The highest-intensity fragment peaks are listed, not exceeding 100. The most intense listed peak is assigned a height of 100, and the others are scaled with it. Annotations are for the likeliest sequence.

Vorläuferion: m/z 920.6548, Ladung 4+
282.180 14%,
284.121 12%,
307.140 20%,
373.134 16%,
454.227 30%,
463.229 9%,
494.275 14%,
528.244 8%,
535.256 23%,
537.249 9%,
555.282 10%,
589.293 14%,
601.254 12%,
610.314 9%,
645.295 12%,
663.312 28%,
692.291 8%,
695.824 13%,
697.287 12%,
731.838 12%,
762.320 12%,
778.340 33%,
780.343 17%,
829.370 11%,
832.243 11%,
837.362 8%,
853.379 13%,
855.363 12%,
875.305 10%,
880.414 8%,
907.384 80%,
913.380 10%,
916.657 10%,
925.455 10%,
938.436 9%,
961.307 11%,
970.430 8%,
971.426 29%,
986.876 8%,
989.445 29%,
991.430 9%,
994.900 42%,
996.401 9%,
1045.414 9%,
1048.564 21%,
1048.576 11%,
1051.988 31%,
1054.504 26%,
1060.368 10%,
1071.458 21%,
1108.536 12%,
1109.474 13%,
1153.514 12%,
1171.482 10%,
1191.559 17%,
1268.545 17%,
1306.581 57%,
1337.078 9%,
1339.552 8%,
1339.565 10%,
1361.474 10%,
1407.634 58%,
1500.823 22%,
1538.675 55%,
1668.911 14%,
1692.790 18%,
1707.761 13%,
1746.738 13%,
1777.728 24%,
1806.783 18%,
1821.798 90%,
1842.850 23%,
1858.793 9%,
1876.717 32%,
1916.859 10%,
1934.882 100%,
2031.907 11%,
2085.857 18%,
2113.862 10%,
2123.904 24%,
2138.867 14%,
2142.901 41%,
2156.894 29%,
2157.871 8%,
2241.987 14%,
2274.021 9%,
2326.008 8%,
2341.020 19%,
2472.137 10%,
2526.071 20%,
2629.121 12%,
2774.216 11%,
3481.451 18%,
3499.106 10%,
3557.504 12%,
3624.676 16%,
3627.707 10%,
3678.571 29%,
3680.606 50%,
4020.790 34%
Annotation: y2 = 307.140, y4 = 535.256, y5 = 663.312, y6 = 778.340, y7 = 907.384, y9 = 1153.514, y10 = 1268.545, y11 = 1339.565, y19²⁺ = 1071.458, b5 = 610.314, b8 = 925.455, b8²⁺ = 463.229, b9 = 1054.504, b10 = 1191.559, b11 = 1306.581, b12 = 1407.634, b13 = 1538.675, b17²⁺ = 994.900, b18 = 2085.857, b19 = 2156.894, b21 = 2341.020, y5-H2O = 645.295, y12-NH3²⁺ = 697.287, y17-H2O²⁺ = 970.430, y19-H2O = 2123.904, b8-H2O²⁺ = 454.227, b15-NH3²⁺ = 853.379, b19-H2O = 2138.867, int LPA = 282.180, int EDQ = 373.134
Hits: {"KAHC[Carbamidomethyl]LSEVEHDTMP[Oxidation]ADLPAIAADFVEDQEVC[Carbamidomethyl]K + a calcium ion in place of two protons (+37.947 Da) (site open)": "medium", "KAHC[Carbamidomethyl]LSEVEHDTMPADLP[Oxidation]AIAADFVEDQEVC[Carbamidomethyl]K with a calcium ion in place of two protons (+37.947 Da) (unlocalised)": "very low"}
Source protein: Albumin (Alb, P07724) | Location: 310-341 | Protein's organism: Mus musculus | Neutral mass: 3678.590 Da

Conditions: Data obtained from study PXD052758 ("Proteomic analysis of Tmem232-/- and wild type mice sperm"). The sample material stems from Mus musculus. Sample details: material: sperm from caudal epididymis; time: 8 weeks old; multiplexed genotypes: Tmem232 knockout and wild type. Protein digestion was performed with trypsin. The mass spectrometer used for acquisition was timsTOF Pro. Multiply charged fragments may be listed at their singly charged m/z, since the data were charge-deconvoluted.